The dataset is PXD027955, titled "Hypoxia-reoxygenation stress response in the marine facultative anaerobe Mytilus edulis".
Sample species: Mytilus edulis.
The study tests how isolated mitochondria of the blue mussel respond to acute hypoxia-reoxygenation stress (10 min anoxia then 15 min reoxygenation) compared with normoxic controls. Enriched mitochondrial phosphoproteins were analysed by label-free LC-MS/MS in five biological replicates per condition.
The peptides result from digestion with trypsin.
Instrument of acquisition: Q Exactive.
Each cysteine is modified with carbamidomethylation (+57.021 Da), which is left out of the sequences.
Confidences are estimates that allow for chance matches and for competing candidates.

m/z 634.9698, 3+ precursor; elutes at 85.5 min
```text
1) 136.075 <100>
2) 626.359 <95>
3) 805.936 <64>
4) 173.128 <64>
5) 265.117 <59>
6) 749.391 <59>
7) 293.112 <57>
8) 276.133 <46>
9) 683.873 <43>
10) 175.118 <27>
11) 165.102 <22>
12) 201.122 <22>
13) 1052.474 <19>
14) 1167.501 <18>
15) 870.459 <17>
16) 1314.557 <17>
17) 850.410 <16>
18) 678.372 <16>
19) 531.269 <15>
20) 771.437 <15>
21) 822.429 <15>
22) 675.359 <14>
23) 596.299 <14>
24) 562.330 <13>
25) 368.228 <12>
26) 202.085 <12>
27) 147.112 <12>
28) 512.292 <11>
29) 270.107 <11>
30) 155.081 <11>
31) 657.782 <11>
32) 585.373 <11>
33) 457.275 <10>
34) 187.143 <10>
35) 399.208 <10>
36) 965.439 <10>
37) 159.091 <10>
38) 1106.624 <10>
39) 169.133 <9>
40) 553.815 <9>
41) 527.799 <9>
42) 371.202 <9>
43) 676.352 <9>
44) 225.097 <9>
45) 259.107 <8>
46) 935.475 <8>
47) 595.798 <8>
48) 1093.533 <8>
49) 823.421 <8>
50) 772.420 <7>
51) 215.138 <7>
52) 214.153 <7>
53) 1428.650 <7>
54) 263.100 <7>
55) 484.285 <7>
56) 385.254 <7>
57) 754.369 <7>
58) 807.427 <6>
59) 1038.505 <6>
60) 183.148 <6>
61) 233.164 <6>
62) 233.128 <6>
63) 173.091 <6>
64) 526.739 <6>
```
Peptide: TVFQIFDSDGDGHLSHK
Confidence: near certain, 99%
Other possibilities: nothing close
Monoisotopic mass: 1901.8908 Da
Precursor error: -1.7 ppm
Intensity explained: 19%
Bonds covered: 10 of 16
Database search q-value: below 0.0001
Precursor neutral mass: 1901.888 Da
What each peak is: y1 147.112; a2 173.128; b2 201.122; y3 371.202; y4 484.285; y10^2+ 526.739; y12^2+ 657.782; y6 678.372; y8 850.410; y9 965.439; y10 1052.474; y11 1167.501; y12 1314.557